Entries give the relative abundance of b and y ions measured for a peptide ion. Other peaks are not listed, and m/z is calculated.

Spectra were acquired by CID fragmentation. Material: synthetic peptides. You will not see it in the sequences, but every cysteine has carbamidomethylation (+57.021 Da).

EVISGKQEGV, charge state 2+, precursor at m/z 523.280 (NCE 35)
175.108,"8" "y2";
229.118,"22" "b2";
304.150,"4" "y3";
342.202,"13" "b3";
352.682,"10" "y7²⁺";
409.224,"60" "y8²⁺";
429.234,"9" "b4";
432.209,"3" "y4";
436.230,"1" "b8²⁺";
458.759,"1" "y9²⁺";
464.740,"13" "b9²⁺";
486.256,"2" "b5";
560.304,"11" "y5";
614.351,"2" "b6";
617.325,"50" "y6";
704.357,"100" "y7";
742.409,"4" "b7";
817.441,"37" "y8";
871.452,"9" "b8";
928.473,"3" "b9"

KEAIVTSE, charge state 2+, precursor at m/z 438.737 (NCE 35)
148.060,"18" "y1";
235.092,"58" "y2";
258.145,"18" "b2";
329.182,"6" "b3";
336.140,"75" "y3";
365.211,"3" "b7²⁺";
442.266,"2" "b4";
541.334,"100" "b5";
548.293,"5" "y5";
619.330,"2" "y6";
642.382,"49" "b6";
729.414,"34" "b7"

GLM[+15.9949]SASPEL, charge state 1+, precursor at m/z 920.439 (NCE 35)
318.148,"2" "b3";
358.197,"19" "y3";
405.180,"4" "b4";
445.229,"34" "y4";
476.217,"11" "b5";
516.266,"2" "y5";
563.249,"100" "b6";
603.298,"7" "y6";
660.302,"4" "b7";
750.334,"12" "y7";
789.345,"37" "b8"

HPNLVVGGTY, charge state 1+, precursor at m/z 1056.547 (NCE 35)
340.150,"2" "y3";
349.162,"4" "b3";
397.172,"3" "y4";
462.246,"8" "b4";
496.240,"24" "y5";
561.314,"27" "b5";
595.309,"20" "y6";
660.383,"40" "b6";
708.393,"19" "y7";
717.404,"19" "b7";
774.426,"23" "b8";
822.436,"63" "y8";
875.473,"100" "b9";
919.488,"95" "y9"

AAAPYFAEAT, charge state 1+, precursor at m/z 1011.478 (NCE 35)
474.235,"1" "b5";
538.251,"3" "y5";
621.303,"16" "b6";
692.340,"18" "b7";
798.367,"44" "y7";
821.383,"59" "b8";
869.404,"22" "y8";
892.420,"100" "b9";
940.441,"17" "y9"

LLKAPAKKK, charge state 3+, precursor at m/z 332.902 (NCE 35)
147.113,"11" "y1";
227.175,"18" "b2";
286.200,"11" "y5²⁺";
385.766,"100" "y7²⁺";
403.303,"7" "y3";
426.307,"18" "b4";
442.308,"50" "y8²⁺";
571.393,"4" "y5"

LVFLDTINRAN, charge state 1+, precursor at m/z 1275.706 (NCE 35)
473.312,"1" "b4";
474.242,"2" "y4";
587.326,"2" "y5";
688.374,"100" "y6";
689.387,"8" "b6";
802.471,"1" "b7";
803.401,"5" "y7";
916.485,"3" "y8";
1063.553,"3" "y9";
1072.615,"29" "b9";
1143.652,"17" "b10";
1162.621,"2" "y10"

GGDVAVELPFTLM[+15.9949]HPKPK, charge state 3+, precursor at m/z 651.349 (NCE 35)
230.077,"5" "b3";
329.146,"10" "b4";
372.261,"3" "y3";
400.183,"11" "b5";
499.251,"11" "b6";
606.372,"9" "y5";
628.294,"4" "b7";
662.876,"12" "y11²⁺";
727.397,"45" "y12²⁺";
741.378,"4" "b8";
742.366,"2" "b14²⁺";
776.931,"62" "y13²⁺";
812.450,"100" "y14²⁺";
861.984,"8" "y15²⁺";
903.466,"1" "b17²⁺";
919.498,"3" "y16²⁺"

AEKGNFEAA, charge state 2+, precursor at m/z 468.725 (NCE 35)
161.092,"22" "y2";
201.087,"9" "b2";
250.627,"2" "b5²⁺";
290.135,"5" "y3";
329.182,"4" "b3";
368.685,"2" "y7²⁺";
388.682,"13" "b7²⁺";
424.201,"100" "b8²⁺";
433.206,"6" "y8²⁺";
437.203,"12" "y4";
500.246,"9" "b5";
551.246,"1" "y5";
608.267,"3" "y6";
647.315,"12" "b6";
736.362,"12" "y7";
776.357,"56" "b7";
847.394,"7" "b8"

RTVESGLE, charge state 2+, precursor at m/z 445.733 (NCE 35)
148.060,"30" "y1";
258.156,"1" "b2";
261.145,"5" "y2";
315.664,"2" "b6²⁺";
318.166,"4" "y3";
357.224,"4" "b3";
372.206,"21" "b7²⁺";
405.198,"12" "y4";
486.267,"13" "b4";
534.241,"3" "y5";
573.299,"7" "b5";
630.321,"20" "b6";
743.405,"100" "b7"

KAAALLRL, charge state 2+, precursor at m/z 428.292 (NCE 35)
200.139,"7" "b2";
271.176,"4" "b3";
288.203,"4" "y2";
342.214,"7" "b4";
362.745,"12" "b7²⁺";
401.287,"14" "y3";
455.298,"5" "b5";
514.371,"19" "y4";
568.382,"3" "b6";
585.408,"23" "y5";
656.445,"74" "y6";
727.482,"100" "y7"

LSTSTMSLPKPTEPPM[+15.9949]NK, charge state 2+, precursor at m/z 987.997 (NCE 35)
389.203,"4" "b4";
408.191,"3" "y3";
490.251,"1" "b5";
505.244,"4" "y4";
529.271,"3" "y9²⁺";
572.308,"3" "b11²⁺";
577.797,"1" "y10²⁺";
602.297,"69" "y5";
621.291,"1" "b6";
622.831,"1" "b12²⁺";
634.339,"3" "y11²⁺";
677.855,"4" "y12²⁺";
687.353,"1" "b13²⁺";
708.323,"3" "b7";
731.339,"4" "y6";
735.879,"3" "b14²⁺";
743.376,"6" "y13²⁺";
784.405,"6" "b15²⁺";
821.407,"10" "b8";
832.387,"7" "y7";
837.415,"15" "y15²⁺";
857.923,"9" "b16²⁺";
887.939,"19" "y16²⁺";
914.945,"9" "b17²⁺";
918.460,"4" "b9";
929.440,"37" "y8";
931.455,"12" "y17²⁺";
1046.555,"3" "b10";
1057.535,"4" "y9";
1154.587,"100" "y10";
1244.656,"4" "b12";
1267.672,"16" "y11";
1354.703,"15" "y12";
1373.698,"84" "b13";
1470.751,"1" "b14";
1485.744,"4" "y13";
1586.792,"6" "y14";
1673.824,"1" "y15";
1714.839,"1" "b16";
1828.882,"3" "b17"